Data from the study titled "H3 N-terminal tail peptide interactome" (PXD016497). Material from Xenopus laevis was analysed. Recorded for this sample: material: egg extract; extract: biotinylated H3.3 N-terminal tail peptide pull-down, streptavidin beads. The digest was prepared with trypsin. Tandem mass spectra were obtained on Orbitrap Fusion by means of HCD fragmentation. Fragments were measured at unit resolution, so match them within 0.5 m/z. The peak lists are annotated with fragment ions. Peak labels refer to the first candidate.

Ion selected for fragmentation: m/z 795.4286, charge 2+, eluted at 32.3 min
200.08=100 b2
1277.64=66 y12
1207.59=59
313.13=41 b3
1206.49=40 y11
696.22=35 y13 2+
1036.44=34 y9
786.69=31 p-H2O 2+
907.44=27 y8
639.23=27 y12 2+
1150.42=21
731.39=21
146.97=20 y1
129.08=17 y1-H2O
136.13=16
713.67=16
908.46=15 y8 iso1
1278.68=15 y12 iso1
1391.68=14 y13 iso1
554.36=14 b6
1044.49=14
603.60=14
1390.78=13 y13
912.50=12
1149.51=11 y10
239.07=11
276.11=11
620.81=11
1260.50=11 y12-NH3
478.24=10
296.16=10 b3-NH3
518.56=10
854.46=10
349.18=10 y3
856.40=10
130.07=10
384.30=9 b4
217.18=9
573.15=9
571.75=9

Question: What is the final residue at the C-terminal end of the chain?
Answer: Lysine, K.

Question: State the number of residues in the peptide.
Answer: The peptide has 15 residues.

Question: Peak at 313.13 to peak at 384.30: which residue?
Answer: The spacing of 71.17 matches alanine (A), whose residue mass is 71.04.

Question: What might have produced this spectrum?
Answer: AQIAGLESSLRDTTK, firm, 99%

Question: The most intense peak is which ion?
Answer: The peak at m/z 200.08 is the ion b2, which here means the first 2 residues (AQ), charge 1+.